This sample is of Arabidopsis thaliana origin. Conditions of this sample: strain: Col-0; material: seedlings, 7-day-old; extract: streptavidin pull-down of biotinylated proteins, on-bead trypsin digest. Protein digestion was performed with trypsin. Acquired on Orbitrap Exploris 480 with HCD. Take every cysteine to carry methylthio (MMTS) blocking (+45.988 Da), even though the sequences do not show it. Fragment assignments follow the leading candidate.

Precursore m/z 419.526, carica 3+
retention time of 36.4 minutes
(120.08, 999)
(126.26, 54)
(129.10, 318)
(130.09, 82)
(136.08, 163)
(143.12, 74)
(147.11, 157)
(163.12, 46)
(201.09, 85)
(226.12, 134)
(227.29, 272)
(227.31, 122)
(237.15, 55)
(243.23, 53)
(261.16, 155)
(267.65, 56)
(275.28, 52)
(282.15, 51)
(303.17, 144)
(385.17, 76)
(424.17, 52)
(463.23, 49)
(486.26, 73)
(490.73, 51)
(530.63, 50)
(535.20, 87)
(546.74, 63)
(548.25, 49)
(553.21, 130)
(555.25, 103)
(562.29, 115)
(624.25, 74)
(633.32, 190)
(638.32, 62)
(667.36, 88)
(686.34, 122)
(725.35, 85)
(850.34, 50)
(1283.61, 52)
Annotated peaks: imm. F = 120.08 | y(1)-18 = 129.10 | y(1)-17 = 130.09 | y(1) = 147.11 | y(9)^2+ = 490.73 | y(10)-17^2+ = 546.74 | y(10)^2+ = 555.25 | y(5) = 562.29 | b(5) = 624.25 | y(6) = 633.32
Putative peptide: FECVVANAETK
Estimated probability: 0.99
Elemental formula: C53H85N13O18S2 | Monoisotopic mass: 1255.5577 Da | Intensity explained: 46% | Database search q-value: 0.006 | From protein: Carbon catabolite repressor protein 4 homolog 2 (CCR4-2, Q9M2F8) | Measured neutral mass: 1255.556 Da | Residues the ladder does not order: C3-V5, N7-T10